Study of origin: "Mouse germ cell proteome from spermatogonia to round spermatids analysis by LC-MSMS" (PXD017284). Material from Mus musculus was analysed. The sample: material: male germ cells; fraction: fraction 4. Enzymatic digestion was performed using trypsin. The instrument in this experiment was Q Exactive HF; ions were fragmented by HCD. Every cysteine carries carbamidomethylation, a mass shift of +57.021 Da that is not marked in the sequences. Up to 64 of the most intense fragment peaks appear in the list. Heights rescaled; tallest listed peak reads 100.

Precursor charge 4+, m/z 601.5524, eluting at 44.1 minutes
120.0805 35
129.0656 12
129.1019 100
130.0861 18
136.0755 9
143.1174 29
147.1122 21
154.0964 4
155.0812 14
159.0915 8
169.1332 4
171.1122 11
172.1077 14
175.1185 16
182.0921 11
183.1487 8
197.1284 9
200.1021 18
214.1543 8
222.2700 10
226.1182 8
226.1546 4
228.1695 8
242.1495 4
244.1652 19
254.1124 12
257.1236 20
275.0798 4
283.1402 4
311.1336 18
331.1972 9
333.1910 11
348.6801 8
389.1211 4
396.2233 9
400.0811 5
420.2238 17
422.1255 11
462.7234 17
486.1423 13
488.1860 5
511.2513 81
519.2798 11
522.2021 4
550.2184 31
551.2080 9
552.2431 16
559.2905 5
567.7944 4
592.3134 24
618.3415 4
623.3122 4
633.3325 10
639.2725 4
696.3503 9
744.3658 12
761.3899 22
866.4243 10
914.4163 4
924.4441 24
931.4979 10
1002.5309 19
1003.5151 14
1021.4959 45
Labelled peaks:
- 175.1185: y1
- 559.2905: y4
- 696.3503: y5
- 348.6801: y5²⁺
- 924.4441: y7
- 462.7234: y7²⁺
- 1021.4959: y8
- 511.2513: y8²⁺
- 567.7944: y9²⁺
- 228.1695: b2
- 866.4243: b8
- 623.3122: y10-NH3²⁺
- 761.3899: b7-H2O
- 257.1236: int GAQ
- 552.2431: int PPQND
- 639.2725: int PPQNDS
- 120.0805: immonium F
Leading candidate: KVPPQNDSFGAQLPPMHQQQR
Confidence: 90%
Modifications: none; Elemental formula: C104H163N33O31S; Calculated mass: 2402.1913 Da; Precursor error: -4.5 ppm; Explained intensity: 35%; Bond coverage: 8 of 20; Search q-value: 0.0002; Species: Mus musculus; Precursor neutral mass: 2402.180 Da
Probably co-isolated: QAAGIQNVSWK, 2+, precursor 601.32. Ions: y1 147.1122, b2 200.1021, y2 333.1910, y3 420.2238, y5 633.3325, y8 931.4979, y9 1002.5309